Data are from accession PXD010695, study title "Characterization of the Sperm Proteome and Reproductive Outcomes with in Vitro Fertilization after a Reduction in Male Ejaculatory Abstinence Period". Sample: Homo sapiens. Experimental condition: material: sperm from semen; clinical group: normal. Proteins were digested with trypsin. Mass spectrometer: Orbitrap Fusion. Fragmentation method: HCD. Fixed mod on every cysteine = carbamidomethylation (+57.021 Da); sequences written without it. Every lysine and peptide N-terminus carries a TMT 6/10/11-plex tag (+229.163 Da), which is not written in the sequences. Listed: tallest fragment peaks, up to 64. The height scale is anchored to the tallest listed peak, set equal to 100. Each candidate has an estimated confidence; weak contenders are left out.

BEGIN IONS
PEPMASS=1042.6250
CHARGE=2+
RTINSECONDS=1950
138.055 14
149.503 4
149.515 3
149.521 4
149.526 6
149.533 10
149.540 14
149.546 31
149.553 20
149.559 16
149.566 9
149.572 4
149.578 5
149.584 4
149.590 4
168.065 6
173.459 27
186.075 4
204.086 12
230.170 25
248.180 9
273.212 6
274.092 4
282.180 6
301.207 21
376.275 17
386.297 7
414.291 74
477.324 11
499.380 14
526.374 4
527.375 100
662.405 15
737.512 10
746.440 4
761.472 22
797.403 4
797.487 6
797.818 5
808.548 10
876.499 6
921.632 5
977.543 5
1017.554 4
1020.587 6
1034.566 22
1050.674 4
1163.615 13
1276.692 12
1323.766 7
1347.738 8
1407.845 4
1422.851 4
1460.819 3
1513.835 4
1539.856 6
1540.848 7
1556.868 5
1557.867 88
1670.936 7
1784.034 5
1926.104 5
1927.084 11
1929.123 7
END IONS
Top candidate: ALIPLALEGTDVGQTK (almost certain)
PTMs: only the fixed ones
Chemical formula: C88[13C]8H164N20[15N]2O28
Error: +2.9 ppm
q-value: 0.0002
Source protein: Protein unc-45 homolog A (UNC45A, Q9H3U1)
Protein positions: 692-707
Taxon: Homo sapiens
Residues the ladder does not order: G13-Q14
What each peak is:
* 230.170 = intact tag
* 273.212 = a1
* 282.180 = PLA internal
* 301.207 = b1
* 376.275 = y1
* 386.297 = a2
* 414.291 = b2
* 477.324 = y2
* 499.380 = a3
* 527.375 = b3
* 662.405 = y4
* 737.512 = b5
* 761.472 = y5
* 808.548 = b6
* 876.499 = y6
* 921.632 = b7
* 977.543 = y7
* 1034.566 = y8
* 1050.674 = b8
* 1163.615 = y9
* 1276.692 = y10
* 1323.766 = b11
* 1347.738 = y11
* 1422.851 = b12
* 1460.819 = y12
* 1539.856 = y13-H2O
* 1540.848 = y13-NH3
* 1557.867 = y13
* 1784.034 = y15